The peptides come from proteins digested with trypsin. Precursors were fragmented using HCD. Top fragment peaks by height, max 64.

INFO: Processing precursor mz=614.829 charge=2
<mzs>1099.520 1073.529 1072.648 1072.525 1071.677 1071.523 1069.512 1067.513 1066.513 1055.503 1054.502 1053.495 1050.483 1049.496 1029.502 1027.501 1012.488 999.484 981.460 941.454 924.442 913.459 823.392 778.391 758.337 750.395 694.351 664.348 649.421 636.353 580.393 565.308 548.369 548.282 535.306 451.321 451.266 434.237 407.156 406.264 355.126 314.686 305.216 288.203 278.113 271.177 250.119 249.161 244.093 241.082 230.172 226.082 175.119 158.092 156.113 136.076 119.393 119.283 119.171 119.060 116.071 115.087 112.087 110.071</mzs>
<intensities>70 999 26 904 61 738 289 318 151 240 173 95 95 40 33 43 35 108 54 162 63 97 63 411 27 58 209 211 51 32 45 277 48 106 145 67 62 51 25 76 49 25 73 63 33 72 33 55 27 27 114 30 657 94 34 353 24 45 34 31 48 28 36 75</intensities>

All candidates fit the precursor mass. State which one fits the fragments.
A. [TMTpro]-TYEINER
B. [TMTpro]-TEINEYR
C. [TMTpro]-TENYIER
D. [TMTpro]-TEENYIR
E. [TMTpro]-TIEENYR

Choice D, [TMTpro]-TEENYIR. The counts of b and y ions that match are 3 for A, 5 for B, 5 for C, 11 for D and 3 for E.

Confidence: 99%
Marked peaks:
112.087 imm R-NH3
136.076 imm Y
158.092 y1-NH3
175.119 y1
271.177 y2-NH3
288.203 y2
305.216 whole tag
406.264 b1
407.156 int(ENY)
434.237 y3-NH3
451.266 y3
535.306 b2
548.282 y4-NH3
565.308 y4
636.353 a3
664.348 b3
694.351 y5
750.395 a4
778.391 b4
823.392 y6
913.459 a5
941.454 b5